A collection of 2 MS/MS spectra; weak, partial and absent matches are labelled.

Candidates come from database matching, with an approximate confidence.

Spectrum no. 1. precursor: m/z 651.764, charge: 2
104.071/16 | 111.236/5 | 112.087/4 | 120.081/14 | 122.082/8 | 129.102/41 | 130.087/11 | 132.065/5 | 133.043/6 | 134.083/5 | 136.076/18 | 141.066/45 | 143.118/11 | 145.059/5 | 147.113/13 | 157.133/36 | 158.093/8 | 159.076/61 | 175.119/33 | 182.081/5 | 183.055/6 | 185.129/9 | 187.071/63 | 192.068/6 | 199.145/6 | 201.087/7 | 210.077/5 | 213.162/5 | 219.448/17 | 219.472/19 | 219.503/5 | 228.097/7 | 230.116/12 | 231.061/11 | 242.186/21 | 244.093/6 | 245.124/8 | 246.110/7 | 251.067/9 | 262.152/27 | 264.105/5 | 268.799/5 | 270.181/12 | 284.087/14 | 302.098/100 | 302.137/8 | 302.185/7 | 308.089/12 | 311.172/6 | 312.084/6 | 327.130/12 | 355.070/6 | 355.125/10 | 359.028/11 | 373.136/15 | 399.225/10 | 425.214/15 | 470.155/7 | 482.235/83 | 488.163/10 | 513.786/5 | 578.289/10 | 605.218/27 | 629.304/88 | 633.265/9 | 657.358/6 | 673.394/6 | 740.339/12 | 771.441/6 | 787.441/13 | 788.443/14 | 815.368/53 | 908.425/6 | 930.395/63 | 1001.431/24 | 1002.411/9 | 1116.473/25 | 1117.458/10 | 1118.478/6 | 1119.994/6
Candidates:
1. ADDADE[Carbamidomethyl]FGYSR, strong, 90%
Elemental formula: C54H75N15O23 | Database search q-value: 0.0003 | Order taken from the database: A1-D2
Peaks accounted for:
112.087: imm(R-NH3)
120.081: imm(F)
136.076: imm(Y)
158.093: y1-NH3
159.076: a2
175.119: y1
187.071: b2
231.061: int(DD)
245.124: y2-NH3
262.152: y2
284.087: b3-H2O
302.098: b3
355.125: b4-H2O
373.136: b4
425.214: y3
470.155: b5-H2O
482.235: y4
488.163: b5
629.304: y5
815.368: y6
930.395: y7
1001.431: y8

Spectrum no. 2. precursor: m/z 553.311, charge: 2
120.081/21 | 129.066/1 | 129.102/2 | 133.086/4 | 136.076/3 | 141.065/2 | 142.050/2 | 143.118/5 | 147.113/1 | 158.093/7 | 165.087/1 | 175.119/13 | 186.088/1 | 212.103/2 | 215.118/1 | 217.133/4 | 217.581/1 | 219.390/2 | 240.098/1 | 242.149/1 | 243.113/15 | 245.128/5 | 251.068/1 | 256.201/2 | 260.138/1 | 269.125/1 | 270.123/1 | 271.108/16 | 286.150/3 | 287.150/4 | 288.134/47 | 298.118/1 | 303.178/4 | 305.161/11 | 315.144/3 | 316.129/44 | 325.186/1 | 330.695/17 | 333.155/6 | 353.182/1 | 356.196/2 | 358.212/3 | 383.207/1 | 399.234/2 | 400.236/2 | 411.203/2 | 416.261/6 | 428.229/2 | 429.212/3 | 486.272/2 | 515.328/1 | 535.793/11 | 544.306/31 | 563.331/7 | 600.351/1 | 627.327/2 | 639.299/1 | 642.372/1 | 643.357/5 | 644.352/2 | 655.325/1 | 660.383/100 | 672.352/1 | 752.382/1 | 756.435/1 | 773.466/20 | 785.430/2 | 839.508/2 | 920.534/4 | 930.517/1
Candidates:
1. [Carbamidomethyl]-QFLPFLQR, moderate, 80%
2. another sequence or form, very weak, 20%
Peaks accounted for:
120.081: imm(F)
158.093: a1
175.119: y1
186.088: b1
217.133: int(PF-CO)
242.149: int(LQ)
245.128: int(PF)
286.150: y2-NH3
303.178: y2
305.161: a2
315.144: b2-H2O
316.129: b2-NH3
330.695: y5^2
333.155: b2
358.212: int(FLP)
399.234: y3-NH3
416.261: y3
428.229: b3-H2O
429.212: b3-NH3
486.272: int(PFLQ)
544.306: prec-H2O^2
563.331: y4
643.357: y5-NH3
660.383: y5
672.352: b5-H2O
756.435: y6-NH3
773.466: y6
785.430: b6-H2O
920.534: y7

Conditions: Taxon: Homo sapiens. The peptides come from proteins digested with trypsin. Spectra were acquired by HCD fragmentation; the instrument was Q Exactive HF.